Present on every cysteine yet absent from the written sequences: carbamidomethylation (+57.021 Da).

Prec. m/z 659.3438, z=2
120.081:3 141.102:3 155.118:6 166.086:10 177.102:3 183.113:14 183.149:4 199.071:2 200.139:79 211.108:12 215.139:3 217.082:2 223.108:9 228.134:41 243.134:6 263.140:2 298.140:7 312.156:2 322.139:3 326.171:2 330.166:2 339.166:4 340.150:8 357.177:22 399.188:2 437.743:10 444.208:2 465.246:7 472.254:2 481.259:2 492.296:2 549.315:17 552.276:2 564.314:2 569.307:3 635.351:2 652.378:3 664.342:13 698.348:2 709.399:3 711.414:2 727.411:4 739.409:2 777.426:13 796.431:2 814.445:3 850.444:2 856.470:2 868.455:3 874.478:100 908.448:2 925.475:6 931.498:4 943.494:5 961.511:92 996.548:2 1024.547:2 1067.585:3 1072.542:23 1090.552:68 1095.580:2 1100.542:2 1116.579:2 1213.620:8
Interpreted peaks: 166.09 is y1; 223.11 is y2; 549.32 is y5; 664.34 is y6; 777.43 is y7; 874.48 is y8; 437.74 is y8²⁺; 961.51 is y9; 481.26 is y9²⁺; 1090.55 is y10; 228.13 is b2; 357.18 is b3; 444.21 is b4; 925.48 is b8; 1024.55 is b9; 1095.58 is b10; 856.47 is y8-H2O; 943.49 is y9-H2O; 472.25 is y9-H2O²⁺; 1072.54 is y10-H2O; 211.11 is b2-NH3; 339.17 is b3-H2O; 340.15 is b3-NH3; 908.45 is b8-NH3; 200.14 is a2; 996.55 is a9; 1067.59 is a10; 199.07 is internal-ES-H2O; 215.14 is internal-LE-CO; 217.08 is internal-ES; 243.13 is internal-LE; 312.16 is internal-LES-H2O; 326.17 is internal-PID; 330.17 is internal-LES; 652.38 is internal-PIDRVA; 120.08 is F immonium
Suggested sequence: NLESPIDRVAGF
Probability: 0.99
Chemical formula: C58H92N16O19
Theoretical neutral mass: 1316.6725 Da
Precursor mass error: +0.4 ppm
Matched intensity: 85%
Cleavages seen: 10 of 11
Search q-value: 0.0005
Source protein: 2-oxoisovalerate dehydrogenase subunit beta, mitochondrial (bckd-1b, Q93619)
Location: 326-337
Neutral mass: 1316.673 Da

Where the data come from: The sample was prepared from Caenorhabditis elegans. Conditions of this sample: strain: syp-4::ha(ie29); gfp::cosa-1(meIs8); genotype: HA-tagged SYP-4, GFP-tagged COSA-1; material: meiotic nuclei from germline; time: young adult (48 hours after L1); medium: peptone-enriched nematode growth medium with E. coli OP50; treatment: bait: anti-HA antibody (SYP-4::HA); extract: anti-HA immunoprecipitation, in-gel digestion. Protein digestion was performed with chymotrypsin.